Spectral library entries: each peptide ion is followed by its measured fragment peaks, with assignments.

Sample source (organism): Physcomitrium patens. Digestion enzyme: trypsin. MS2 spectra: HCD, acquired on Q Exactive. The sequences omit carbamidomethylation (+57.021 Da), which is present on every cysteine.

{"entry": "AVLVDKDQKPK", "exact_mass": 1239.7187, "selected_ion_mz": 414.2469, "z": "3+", "msms": {"101.072": [1373, "Imm-Q"],"110.072": 6611,"129.102": [6602, "y_1-H2O"],"130.086": [2048, "y_1-NH3"],"136.076": 665,"143.118": [10000, "a_2"],"147.113": [2183, "y_1"],"171.113": [3281, "b_2"],"185.165": [5137, "VL-CO internal"],"213.160": [1204, "VL internal"],"226.119": 633,"226.155": [1152, "y_2-H2O"],"239.115": 690,"239.151": 648,"240.135": 567,"244.129": [884, "DK internal"],"244.166": [2224, "y_2"],"257.161": [723, "QK internal"],"258.144": 935,"262.635": 1306,"266.146": 461,"267.108": 2830,"275.172": 735,"372.224": [958, "y_6++"],"429.739": [2883, "y_7++"],"435.179": 657,"453.187": 1262,"479.273": [2673, "y_8++"],"517.221": 500,"524.264": 624,"531.247": 597,"535.815": [3960, "y_9++"],"536.825": 469,"552.255": 891,"571.309": 1010,"594.834": 510,"615.331": 1479,"858.477": [2382, "y_7"],"859.468": 1287,"1189.078": 581}}
Chance of being right: 99%

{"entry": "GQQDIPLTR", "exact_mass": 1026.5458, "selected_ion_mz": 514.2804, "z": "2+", "msms": {"101.071": [1735, "Imm-Q"],"110.071": 570,"129.066": 2003,"131.096": 884,"136.075": 960,"141.066": 1046,"149.106": 576,"152.034": 1170,"158.092": [1490, "a_2"],"169.061": [3540, "b_2-NH3"],"171.149": 512,"175.119": [1998, "y_1"],"183.148": 502,"186.087": [6055, "b_2"],"199.144": 845,"229.154": 663,"233.091": 667,"243.655": [1531, "y_4++"],"244.093": [1145, "QD internal"],"276.165": [476, "y_2"],"297.119": [657, "b_3-NH3"],"310.113": 489,"313.187": 575,"317.181": 489,"346.182": 836,"395.122": 484,"412.144": [626, "b_4-NH3"],"412.734": [1947, "y_7-H2O++"],"469.274": [678, "y_4-NH3"],"474.240": 965,"476.763": [490, "y_8-H2O++"],"486.303": [10000, "y_4"],"497.237": 470,"538.227": 1409,"599.387": [3750, "y_5"],"651.310": 1436,"704.312": 577,"714.416": [3816, "y_6"],"825.449": [1097, "y_7-NH3"],"842.476": [5034, "y_7"]}}
Chance of being right: 99%